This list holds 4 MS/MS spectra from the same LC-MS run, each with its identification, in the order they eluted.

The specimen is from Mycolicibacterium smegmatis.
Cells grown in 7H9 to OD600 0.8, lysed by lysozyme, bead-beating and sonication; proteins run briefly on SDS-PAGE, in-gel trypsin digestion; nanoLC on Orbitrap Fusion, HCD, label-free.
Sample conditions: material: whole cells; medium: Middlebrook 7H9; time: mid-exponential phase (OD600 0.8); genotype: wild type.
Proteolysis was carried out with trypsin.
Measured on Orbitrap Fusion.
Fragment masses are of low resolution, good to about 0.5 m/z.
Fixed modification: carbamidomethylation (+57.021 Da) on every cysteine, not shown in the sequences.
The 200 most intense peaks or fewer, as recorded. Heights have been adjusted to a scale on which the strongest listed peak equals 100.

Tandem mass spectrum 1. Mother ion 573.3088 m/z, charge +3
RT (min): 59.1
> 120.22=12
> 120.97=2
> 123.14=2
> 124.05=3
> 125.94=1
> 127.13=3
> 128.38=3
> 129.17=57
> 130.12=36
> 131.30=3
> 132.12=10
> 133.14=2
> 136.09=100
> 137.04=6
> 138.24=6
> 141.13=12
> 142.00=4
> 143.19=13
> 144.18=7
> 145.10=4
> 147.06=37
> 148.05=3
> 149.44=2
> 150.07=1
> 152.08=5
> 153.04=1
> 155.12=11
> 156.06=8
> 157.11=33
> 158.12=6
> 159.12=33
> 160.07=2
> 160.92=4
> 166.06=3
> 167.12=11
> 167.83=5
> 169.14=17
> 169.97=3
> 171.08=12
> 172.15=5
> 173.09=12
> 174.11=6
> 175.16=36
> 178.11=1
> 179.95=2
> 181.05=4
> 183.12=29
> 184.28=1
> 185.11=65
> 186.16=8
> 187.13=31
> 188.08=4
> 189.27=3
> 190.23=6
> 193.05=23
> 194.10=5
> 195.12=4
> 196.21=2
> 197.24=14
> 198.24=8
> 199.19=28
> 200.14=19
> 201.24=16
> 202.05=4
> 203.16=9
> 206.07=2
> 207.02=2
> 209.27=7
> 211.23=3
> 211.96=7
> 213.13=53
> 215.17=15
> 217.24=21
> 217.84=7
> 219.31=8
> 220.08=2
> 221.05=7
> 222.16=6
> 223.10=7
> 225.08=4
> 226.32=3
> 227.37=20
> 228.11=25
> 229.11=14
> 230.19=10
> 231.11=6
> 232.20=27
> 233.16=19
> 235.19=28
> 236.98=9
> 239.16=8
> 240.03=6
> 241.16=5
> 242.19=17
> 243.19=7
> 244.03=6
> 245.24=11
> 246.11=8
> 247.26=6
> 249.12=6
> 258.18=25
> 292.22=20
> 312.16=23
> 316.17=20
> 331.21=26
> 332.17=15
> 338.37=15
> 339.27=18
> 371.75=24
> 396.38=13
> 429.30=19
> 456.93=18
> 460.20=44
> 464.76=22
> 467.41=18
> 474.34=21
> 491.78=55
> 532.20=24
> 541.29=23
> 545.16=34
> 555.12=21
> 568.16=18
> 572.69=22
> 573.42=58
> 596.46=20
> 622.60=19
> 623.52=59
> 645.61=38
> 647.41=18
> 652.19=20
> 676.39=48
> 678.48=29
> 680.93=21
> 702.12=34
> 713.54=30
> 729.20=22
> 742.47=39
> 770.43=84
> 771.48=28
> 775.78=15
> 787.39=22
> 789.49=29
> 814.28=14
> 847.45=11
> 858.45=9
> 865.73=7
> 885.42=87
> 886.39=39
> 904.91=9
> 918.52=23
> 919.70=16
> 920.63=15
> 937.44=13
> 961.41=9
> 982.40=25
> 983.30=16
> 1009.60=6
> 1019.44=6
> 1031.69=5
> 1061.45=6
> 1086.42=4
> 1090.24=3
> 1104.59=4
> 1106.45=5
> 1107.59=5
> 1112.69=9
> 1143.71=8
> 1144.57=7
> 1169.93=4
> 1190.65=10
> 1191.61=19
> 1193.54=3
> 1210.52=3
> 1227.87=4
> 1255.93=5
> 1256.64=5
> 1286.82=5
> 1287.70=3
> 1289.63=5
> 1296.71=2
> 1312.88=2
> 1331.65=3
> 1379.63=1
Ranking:
- SDIIVENFRPGTLEK: secure
Mods: none
Chemical formula: C76H124N20O25
Matched intensity: 17%
Backbone bonds with an ion: 8 of 14
Fragment annotation: b2-H2O = 185.11 | y1-H2O = 129.17 | b8 2+ = 460.20 | y11 2+ = 645.61 | y1 = 147.06 | a2 = 175.16 | y12 2+ = 702.12 | y2-H2O = 258.18 | b8 = 918.52 | y8 2+ = 474.34 | b3 = 316.17 | b4 = 429.30 | b8 isotope = 919.70 | Imm-F = 120.22 | y10 = 1190.65 | b2 = 203.16 | y9 = 1061.45 | y11 = 1289.63

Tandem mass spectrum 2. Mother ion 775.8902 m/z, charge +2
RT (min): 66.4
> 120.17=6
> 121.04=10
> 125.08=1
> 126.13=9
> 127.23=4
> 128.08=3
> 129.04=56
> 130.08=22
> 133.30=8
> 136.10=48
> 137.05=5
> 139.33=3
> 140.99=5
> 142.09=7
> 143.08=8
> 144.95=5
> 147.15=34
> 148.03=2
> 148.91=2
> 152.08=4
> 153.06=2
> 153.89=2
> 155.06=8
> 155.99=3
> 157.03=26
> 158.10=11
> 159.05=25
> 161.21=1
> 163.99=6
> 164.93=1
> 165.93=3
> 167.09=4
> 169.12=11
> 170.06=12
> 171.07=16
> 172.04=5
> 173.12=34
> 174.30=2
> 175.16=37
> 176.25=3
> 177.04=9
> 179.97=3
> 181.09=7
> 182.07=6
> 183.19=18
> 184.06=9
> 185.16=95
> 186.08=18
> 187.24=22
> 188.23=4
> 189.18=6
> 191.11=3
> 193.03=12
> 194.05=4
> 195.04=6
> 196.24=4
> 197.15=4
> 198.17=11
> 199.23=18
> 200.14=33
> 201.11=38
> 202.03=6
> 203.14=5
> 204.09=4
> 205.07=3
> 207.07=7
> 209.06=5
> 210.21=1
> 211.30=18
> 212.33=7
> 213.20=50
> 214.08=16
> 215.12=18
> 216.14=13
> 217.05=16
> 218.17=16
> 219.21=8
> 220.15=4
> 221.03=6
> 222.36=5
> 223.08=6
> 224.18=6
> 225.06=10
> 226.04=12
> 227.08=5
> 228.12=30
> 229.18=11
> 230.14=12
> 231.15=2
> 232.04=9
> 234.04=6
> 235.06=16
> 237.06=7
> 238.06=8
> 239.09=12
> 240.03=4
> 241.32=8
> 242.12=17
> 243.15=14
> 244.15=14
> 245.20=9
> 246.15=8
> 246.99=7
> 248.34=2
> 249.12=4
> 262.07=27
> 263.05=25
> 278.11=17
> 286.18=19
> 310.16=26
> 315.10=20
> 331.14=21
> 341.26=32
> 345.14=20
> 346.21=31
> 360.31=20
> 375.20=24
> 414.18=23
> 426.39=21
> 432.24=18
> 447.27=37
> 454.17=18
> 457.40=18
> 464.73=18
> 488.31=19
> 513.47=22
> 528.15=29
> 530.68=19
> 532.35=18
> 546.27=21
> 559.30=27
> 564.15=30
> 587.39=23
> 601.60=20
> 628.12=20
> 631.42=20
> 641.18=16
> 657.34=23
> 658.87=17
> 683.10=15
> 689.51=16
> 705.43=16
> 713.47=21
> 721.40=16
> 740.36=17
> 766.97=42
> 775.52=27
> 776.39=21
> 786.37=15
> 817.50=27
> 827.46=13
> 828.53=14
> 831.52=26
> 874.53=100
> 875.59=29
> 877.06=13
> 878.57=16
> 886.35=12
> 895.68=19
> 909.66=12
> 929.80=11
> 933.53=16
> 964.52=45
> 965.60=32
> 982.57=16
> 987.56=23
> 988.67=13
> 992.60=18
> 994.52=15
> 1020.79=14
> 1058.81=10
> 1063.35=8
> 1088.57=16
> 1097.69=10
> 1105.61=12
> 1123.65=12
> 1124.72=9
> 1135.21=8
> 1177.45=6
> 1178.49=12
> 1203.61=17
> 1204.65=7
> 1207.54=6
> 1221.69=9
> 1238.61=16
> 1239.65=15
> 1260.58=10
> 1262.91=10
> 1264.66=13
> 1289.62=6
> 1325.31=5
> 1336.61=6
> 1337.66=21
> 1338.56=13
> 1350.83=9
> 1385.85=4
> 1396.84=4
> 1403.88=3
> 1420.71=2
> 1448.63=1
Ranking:
- SLM[Oxidation]DTIGADAISAAAK: secure
Mods: oxidation on M3
Chemical formula: C64H111N17O25S
Matched intensity: 21%
Backbone bonds with an ion: 11 of 15
Fragment annotation: y10 = 874.53 | y1-H2O = 129.04 | precursor-H2O 2+ = 766.97 | b2 = 201.11 | y5 = 447.27 | a2 = 173.12 | y1 = 147.15 | y2-H2O = 200.14 | b5 = 564.15 | y10 isotope = 875.59 | y9 = 817.50 | y11 = 987.56 | b5-H2O = 546.27 | y4 = 360.31 | y7 = 631.42 | b2-H2O = 183.19 | y13 = 1203.61 | y12 = 1088.57 | y2 = 218.17 | y11 isotope = 988.67 | y13 isotope = 1204.65

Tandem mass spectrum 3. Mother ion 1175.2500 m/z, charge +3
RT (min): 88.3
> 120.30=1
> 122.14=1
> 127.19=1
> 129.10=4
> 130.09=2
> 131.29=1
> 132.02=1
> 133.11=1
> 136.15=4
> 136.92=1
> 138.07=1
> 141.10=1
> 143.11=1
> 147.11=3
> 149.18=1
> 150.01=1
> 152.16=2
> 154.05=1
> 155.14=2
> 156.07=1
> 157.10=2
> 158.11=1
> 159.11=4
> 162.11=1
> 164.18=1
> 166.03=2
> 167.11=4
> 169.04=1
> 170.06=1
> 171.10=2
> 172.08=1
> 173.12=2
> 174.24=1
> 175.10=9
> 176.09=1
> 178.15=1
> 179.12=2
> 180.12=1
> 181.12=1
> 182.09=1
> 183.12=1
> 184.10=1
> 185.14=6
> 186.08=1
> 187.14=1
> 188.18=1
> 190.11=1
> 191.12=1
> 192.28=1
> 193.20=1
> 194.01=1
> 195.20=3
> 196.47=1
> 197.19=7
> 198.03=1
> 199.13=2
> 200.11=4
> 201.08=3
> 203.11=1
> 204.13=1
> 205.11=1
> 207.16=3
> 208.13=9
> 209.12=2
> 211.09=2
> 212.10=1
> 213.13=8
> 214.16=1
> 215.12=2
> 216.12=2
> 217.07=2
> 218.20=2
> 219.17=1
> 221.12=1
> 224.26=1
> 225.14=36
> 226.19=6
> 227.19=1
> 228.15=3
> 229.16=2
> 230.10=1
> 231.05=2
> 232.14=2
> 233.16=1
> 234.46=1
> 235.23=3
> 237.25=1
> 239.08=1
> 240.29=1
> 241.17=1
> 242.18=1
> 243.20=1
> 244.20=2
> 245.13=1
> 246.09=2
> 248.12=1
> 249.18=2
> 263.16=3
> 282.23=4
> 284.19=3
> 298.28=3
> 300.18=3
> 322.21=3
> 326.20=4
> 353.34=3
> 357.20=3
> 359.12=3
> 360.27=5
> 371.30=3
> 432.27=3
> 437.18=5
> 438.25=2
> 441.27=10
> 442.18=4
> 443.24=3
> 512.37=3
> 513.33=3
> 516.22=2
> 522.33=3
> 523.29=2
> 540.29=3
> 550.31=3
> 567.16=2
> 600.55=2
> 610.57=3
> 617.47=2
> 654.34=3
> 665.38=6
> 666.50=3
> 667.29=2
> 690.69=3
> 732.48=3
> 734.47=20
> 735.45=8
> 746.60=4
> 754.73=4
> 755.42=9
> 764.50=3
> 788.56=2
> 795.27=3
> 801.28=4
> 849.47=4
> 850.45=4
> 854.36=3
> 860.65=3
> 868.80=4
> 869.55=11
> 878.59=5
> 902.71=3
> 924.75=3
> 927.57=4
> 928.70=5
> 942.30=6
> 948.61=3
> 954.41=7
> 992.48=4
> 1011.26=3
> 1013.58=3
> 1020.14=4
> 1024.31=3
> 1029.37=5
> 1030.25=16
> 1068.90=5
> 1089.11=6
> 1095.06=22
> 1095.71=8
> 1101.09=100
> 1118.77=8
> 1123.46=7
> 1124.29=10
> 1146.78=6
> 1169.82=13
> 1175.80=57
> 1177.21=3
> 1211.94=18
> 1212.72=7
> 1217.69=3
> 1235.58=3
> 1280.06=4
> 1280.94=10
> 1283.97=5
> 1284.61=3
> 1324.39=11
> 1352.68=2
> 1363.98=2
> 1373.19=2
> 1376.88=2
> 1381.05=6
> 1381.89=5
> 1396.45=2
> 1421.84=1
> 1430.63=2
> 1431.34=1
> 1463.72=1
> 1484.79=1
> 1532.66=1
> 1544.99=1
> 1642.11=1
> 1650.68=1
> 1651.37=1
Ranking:
- SHPDLDVNSHGLTLWDLDREFKVDGFAGVQR: secure
Mods: none
Chemical formula: C156H235N45O49
Matched intensity: 21%
Backbone bonds with an ion: 11 of 30
Fragment annotation: b2 = 225.14 | y7 = 734.47 | y21 2+ = 1211.94 | y27 3+ = 1030.25 | y4-H2O = 441.27 | b2-NH3 = 208.13 | y1 = 175.10 | y7 isotope = 735.45 | a2 = 197.19 | b6 = 665.38 | b4 = 437.18 | Imm-W = 159.11 | y8 = 849.47 | y5-H2O = 512.37 | b7 = 764.50 | b2-H2O = 207.16 | y9 = 948.61 | b3 = 322.21 | b6 isotope = 666.50 | b5 = 550.31

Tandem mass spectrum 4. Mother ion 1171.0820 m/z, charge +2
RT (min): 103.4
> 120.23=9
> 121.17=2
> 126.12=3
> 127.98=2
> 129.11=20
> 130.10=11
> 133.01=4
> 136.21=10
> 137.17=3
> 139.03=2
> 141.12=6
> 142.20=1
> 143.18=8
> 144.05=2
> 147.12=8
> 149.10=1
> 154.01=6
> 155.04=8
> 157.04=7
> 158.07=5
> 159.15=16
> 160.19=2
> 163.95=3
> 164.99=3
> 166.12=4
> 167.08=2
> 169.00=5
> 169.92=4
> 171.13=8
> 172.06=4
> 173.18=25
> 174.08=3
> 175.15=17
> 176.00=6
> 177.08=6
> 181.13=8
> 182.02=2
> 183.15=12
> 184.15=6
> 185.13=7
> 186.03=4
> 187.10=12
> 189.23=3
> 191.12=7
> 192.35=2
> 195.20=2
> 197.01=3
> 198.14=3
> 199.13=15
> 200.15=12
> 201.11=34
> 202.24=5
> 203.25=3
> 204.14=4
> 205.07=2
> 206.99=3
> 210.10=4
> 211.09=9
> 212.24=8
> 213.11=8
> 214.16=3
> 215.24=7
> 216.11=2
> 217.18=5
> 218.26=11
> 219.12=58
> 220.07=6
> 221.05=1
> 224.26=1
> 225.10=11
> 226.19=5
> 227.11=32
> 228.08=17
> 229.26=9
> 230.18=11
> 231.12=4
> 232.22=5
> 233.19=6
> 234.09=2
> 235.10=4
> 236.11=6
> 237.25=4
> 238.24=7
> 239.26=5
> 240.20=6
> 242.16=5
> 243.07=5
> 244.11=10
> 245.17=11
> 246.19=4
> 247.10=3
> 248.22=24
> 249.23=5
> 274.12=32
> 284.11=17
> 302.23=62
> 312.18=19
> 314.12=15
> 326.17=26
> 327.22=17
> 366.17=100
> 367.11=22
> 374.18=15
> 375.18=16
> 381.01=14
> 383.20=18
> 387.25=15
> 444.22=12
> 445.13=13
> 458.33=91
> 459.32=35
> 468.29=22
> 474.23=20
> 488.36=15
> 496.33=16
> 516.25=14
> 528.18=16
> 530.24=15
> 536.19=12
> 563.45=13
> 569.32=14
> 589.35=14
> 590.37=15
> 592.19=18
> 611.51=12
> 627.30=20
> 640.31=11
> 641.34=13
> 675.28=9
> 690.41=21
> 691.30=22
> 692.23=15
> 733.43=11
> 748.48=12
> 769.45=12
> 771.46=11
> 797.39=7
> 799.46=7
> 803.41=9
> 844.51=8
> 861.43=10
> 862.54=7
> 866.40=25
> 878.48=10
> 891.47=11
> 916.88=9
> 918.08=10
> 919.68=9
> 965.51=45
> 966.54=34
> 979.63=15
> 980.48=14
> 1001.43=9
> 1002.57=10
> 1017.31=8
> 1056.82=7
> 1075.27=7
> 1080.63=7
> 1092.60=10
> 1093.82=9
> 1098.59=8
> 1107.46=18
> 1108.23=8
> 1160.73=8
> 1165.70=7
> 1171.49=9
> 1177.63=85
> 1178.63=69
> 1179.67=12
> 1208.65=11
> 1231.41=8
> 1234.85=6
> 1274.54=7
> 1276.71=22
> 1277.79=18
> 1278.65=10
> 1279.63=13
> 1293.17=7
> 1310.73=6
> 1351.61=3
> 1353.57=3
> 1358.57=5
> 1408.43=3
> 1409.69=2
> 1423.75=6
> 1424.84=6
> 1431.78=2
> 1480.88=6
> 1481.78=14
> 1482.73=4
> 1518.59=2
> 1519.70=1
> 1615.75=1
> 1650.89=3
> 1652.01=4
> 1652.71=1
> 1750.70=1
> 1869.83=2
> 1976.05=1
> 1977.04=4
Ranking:
- M[Oxidation]AM[Oxidation]PEVGIGFVPDVGGTYLLSR: secure
Mods: oxidation on M1 and oxidation on M3
Chemical formula: C104H165N25O32S2
Matched intensity: 32%
Backbone bonds with an ion: 14 of 21
Fragment annotation: b3 = 366.17 | y11 = 1177.63 | y11 isotope = 1178.63 | b2 = 219.12 | y9 = 965.51 | b2-H2O = 201.11 | y9 isotope = 966.54 | y8 = 866.40 | b6 = 691.30 | y12 = 1276.71 | b3 isotope = 367.11 | b5 = 592.19 | y12 isotope = 1277.79 | y1 = 175.15 | y3 = 375.18 | y4 = 488.36 | y11 2+ = 589.35 | b4-H2O = 445.13 | y2-NH3 = 245.17 | Imm-Y = 136.21 | y2-H2O = 244.11 | b8 = 861.43 | Imm-F = 120.23 | b8 isotope = 862.54 | a2 = 191.12 | y10 = 1080.63 | y1-H2O = 157.04 | y13 isotope = 1424.84 | y13 = 1423.75 | y14 = 1480.88 | b13-H2O = 1358.57 | y16 = 1650.89 | y19 = 1976.05